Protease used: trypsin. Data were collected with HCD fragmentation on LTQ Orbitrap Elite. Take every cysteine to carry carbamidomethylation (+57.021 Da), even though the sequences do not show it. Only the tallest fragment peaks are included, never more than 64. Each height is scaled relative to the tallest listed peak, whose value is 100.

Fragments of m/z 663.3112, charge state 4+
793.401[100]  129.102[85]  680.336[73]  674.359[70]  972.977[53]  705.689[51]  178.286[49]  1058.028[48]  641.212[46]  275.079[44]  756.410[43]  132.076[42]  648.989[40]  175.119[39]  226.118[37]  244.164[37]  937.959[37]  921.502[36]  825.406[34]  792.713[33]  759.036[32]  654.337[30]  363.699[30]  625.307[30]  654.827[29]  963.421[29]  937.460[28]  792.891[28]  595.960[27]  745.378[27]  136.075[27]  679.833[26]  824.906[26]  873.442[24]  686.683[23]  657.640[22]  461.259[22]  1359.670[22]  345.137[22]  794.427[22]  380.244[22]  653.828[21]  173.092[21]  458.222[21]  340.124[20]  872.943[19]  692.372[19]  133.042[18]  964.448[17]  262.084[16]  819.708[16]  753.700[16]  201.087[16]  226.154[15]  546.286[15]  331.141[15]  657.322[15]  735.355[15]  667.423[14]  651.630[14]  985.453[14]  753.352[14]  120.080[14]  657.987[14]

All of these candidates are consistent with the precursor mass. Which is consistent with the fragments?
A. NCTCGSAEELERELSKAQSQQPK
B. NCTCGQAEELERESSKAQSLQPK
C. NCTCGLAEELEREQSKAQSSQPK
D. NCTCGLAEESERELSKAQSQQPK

C, peptide NCTCGLAEELEREQSKAQSSQPK.

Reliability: 99%
Matched peaks: 244.164: y2 | 546.286: y5 | 745.378: y7 | 872.943: y15 2+ | 937.460: y16 2+ | 625.307: y16 3+ | 972.977: y17 2+ | 648.989: y17 3+ | 686.683: y18 3+ | 1058.028: y19 2+ | 705.689: y19 3+ | 759.036: y20 3+ | 792.713: y21 3+ | 275.079: b2 | 129.102: y1-H2O | 226.154: y2-H2O | 657.322: y6-NH3 | 331.141: internal CGL | 345.137: internal EQS | 133.042: imm. C(cam) | 873.442: y15 2+ isotope | 937.959: y16 2+ isotope